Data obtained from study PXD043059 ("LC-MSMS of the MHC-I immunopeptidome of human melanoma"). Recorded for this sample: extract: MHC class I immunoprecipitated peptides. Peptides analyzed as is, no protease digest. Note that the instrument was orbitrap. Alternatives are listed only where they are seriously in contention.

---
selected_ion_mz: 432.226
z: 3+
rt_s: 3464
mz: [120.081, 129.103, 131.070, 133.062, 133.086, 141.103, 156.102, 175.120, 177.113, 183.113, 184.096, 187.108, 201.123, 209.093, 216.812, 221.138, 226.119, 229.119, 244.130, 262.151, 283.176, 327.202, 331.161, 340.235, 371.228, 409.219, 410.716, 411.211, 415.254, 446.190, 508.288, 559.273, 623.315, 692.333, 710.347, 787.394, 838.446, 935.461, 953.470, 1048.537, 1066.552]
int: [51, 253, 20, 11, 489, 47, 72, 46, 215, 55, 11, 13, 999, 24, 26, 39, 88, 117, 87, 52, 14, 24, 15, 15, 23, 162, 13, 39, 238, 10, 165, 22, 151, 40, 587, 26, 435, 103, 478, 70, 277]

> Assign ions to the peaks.
175.120 → y1 +R
262.151 → y2 +S
409.219 → y3 +F
508.288 → y4 +V
623.315 → y5 +D
710.347 → y6 +S
838.446 → y7 +K
953.470 → y8 +D
1066.552 → y9 +I
229.119 → b2 +DI
692.333 → y6-H2O
410.716 → y7-H2O^2+
411.211 → y7-NH3^2+
935.461 → y8-H2O
1048.537 → y9-H2O
201.123 → a2
244.130 → internal-DK
331.161 → internal-DKS
446.190 → internal-DKSD
120.081 → imm. F

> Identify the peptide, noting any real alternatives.
DIIDKSDVFSR [99%]

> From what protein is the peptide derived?
SURP and G-patch domain-containing protein 2 (SUGP2, Q8IX01), residues 317 to 327.

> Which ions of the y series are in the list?
y1, y2, y3, y4, y5, y6, y7, y8 and y9.

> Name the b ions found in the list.
b2.

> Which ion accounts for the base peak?
You are looking at a2 at m/z 201.123, which corresponds to the first 2 residues (DI), charge 1+, minus CO.